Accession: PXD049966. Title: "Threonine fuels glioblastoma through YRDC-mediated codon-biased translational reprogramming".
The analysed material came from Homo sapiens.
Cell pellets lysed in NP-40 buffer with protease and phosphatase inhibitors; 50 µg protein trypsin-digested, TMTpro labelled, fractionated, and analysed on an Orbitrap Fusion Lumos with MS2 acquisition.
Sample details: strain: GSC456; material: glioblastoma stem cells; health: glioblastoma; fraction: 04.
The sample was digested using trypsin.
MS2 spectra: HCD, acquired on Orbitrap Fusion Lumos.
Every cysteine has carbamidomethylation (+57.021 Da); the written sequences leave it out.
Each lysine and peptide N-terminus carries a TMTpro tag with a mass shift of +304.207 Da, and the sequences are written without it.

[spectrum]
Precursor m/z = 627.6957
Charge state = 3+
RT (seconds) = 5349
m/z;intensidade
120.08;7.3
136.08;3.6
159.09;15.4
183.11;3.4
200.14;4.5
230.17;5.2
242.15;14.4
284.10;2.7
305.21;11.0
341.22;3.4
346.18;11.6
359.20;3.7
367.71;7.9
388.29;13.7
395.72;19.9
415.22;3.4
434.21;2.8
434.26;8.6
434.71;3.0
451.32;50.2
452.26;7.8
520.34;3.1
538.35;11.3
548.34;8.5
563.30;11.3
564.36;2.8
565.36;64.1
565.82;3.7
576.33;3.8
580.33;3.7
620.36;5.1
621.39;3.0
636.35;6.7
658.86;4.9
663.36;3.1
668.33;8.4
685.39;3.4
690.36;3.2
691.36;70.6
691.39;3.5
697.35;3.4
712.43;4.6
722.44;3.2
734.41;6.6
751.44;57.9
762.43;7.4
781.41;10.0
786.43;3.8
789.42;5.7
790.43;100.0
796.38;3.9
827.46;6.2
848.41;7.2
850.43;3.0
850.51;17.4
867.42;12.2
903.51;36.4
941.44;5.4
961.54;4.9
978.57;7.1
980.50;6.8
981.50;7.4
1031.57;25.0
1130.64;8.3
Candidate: EEQVIQVWNK
Confidence in the match: 99%
Other candidates: none close
PTMs: only the fixed ones | Chemical formula: C73[13C]14H139N17[15N]4O24 | Calculated mass: 1880.0653 Da | Mass error: -0.0 ppm | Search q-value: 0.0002 | From protein: Protein PRRC2C (PRRC2C, Q9Y520) | Location: 1702-1711 | Order not fixed by the main ion series: none
Fragment annotation:
  790.43 b4
  691.36 b3
  565.36 y2
  751.44 y3
  451.32 y1
  903.51 b5
  1031.57 b6
  850.51 y4
  159.09 Imm-W
  242.15 internal-IQ
  563.30 b2
  305.21 cleaved tag
  434.26 b1
  548.34 y2-NH3
  1130.64 b7
  367.71 y3-NH3^2
  762.43 a4
  978.57 y5
  734.41 y3-NH3
  961.54 y5-NH3
  341.22 internal-QVI
  663.36 a3